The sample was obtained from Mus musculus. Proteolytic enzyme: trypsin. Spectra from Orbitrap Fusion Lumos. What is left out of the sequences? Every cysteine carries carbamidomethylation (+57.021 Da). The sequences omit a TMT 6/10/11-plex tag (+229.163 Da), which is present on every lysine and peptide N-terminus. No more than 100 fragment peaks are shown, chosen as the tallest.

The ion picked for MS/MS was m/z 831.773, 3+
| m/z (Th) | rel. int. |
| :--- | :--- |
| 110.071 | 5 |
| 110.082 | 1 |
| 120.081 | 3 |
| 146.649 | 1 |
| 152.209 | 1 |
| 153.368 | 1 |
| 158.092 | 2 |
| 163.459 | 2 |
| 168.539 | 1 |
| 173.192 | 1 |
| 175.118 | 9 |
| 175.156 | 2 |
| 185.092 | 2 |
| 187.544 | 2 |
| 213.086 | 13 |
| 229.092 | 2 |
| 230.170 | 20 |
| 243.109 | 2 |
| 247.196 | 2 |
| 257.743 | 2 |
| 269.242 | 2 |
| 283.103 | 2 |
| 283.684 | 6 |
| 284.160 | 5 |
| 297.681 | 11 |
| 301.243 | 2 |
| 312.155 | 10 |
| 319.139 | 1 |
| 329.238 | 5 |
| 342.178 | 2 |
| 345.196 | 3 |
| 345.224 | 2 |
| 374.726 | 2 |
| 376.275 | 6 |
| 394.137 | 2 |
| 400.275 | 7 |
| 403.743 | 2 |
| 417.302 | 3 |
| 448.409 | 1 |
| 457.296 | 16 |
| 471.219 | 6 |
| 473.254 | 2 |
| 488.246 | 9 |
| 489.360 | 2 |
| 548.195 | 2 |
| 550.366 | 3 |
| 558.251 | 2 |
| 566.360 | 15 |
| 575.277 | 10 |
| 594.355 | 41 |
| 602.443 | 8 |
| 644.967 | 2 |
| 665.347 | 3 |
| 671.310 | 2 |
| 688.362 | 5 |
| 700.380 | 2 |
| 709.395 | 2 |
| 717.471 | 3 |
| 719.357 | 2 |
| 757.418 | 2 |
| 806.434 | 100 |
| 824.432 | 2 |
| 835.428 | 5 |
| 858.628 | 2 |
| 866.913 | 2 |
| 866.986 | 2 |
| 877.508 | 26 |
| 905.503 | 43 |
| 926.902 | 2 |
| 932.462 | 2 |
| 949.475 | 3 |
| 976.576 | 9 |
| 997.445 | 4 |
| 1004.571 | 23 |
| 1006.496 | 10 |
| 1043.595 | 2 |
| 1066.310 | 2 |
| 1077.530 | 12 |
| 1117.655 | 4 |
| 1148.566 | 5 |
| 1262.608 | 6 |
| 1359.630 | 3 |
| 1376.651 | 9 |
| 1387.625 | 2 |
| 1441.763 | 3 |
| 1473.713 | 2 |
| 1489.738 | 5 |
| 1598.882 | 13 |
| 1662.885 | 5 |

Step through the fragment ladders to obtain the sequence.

The neutral mass of the precursor (m/z 831.773, 3+) is 2492.297 Da.

y fragments, read from the C-terminus, starting with one water and one proton (19.018):
y1 175.118: +156.100 = R
y ion 488.246: +313.128 = a gap, left open
y ion 575.277: +87.031 = S
y ion 688.362: +113.085 = L/I
y ion 835.428: +147.066 = F
y ion 949.475: +114.047 = N
y ion 1006.496: +57.021 = G
y ion 1077.530: +71.034 = A
y ion 1148.566: +71.036 = A
y ion 1262.608: +114.042 = N
y ion 1376.651: +114.043 = N
y ion 1489.738: +113.087 = L/I
Gap from the last y ion to MH+: 1003.57 = a gap, left open

b ions: N-terminus first, starting mass one proton (1.007):
b1 329.238: +328.231 = V with the terminal +229.16
b2 400.275: +71.037 = A
b3 457.296: +57.021 = G
b4 594.355: +137.059 = H
b6 806.434: +212.079 = a gap that may be D + P (this step gives no order)
b7 905.503: +99.069 = V
b8 1004.571: +99.068 = V
b9 1117.655: +113.084 = L/I

Result: VAGH[gap 212.079]VVLNNAAGNFLS[gap 313.128]R, incomplete where a mass is shown. Mass does not tell L from I, so L stands for either.

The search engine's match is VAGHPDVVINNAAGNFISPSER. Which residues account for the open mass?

The gap of 212.079 is PD, calculated 212.080.
The gap of 313.128 is PSE, calculated 313.127.
Total: 2492.297 Da calculated, 2492.297 Da from the precursor.

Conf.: secure
Fragment matches:
  110.071 imm. H
  120.081 imm. F
  158.092 y1-NH3
  175.118 y1
  185.092 internal SP
  213.086 internal PD
  229.092 internal NN
  230.170 whole tag
  243.109 internal AGN
  297.681 b4 2+
  301.243 a1
  312.155 internal PDV
  319.139 internal GNF
  329.238 b1
  342.178 internal INN
  400.275 b2
  457.296 b3
  471.219 y4-NH3
  488.246 y4
  558.251 y5-NH3
  566.360 a4
  575.277 y5
  594.355 b4
  688.362 y6
  700.380 b12-NH3 2+
  806.434 b6
  835.428 y7
  877.508 a7
  905.503 b7
  949.475 y8
  976.576 a8
  1004.571 b8
  1006.496 y9
  1077.530 y10
  1117.655 b9
  1148.566 y11
  1262.608 y12
  1359.630 y13-NH3
  1376.651 y13
  1489.738 y14